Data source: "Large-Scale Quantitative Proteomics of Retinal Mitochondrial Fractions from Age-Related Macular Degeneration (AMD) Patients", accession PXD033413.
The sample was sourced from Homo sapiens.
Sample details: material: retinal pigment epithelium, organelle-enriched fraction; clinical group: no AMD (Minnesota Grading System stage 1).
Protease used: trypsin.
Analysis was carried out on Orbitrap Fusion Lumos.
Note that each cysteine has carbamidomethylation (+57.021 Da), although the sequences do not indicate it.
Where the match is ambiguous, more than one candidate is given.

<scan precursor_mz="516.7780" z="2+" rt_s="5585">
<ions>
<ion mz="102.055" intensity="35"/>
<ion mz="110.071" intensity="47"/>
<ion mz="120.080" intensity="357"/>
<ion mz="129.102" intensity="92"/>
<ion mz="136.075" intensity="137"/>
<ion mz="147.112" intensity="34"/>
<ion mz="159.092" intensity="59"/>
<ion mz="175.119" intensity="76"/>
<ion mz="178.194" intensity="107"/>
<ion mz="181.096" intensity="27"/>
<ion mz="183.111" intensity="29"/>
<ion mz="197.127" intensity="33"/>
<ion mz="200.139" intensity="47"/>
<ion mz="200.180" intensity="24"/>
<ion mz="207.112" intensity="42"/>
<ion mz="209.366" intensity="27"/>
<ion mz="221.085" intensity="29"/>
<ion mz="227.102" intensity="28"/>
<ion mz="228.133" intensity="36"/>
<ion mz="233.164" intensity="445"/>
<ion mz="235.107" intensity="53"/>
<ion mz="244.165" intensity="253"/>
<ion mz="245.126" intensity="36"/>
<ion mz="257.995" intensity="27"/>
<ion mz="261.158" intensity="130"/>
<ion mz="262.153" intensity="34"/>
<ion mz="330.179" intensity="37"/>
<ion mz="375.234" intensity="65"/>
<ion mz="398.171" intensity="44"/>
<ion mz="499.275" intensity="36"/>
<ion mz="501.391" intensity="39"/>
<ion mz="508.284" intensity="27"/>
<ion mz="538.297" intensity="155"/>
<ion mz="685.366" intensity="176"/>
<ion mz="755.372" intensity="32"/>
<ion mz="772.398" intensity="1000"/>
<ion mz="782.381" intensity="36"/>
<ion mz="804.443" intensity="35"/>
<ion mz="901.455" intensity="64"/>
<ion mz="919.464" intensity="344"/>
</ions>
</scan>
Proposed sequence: IFSFYLSR
Match probability: 99%
Other candidates: n/a
Error: -2.5 ppm | Protein match: Cathepsin D (CTSD, P07339) | Species: Homo sapiens | Measured neutral mass: 1031.541 Da | Termini: one end was not made by the enzyme | Residues the ladder does not order: none
Fragment assignments: 175.119 y_1; 262.153 y_2; 375.234 y_3; 538.297 y_4; 685.366 y_5; 772.398 y_6; 919.464 y_7; 261.158 b_2; 245.126 y_2-NH3; 755.372 y_6-NH3; 901.455 y_7-H2O; 330.179 b_3-H2O; 233.164 a_2; 207.112 int(FS-CO); 235.107 int(FS); 398.171 int(SFY); 120.080 Imm-F; 136.075 Imm-Y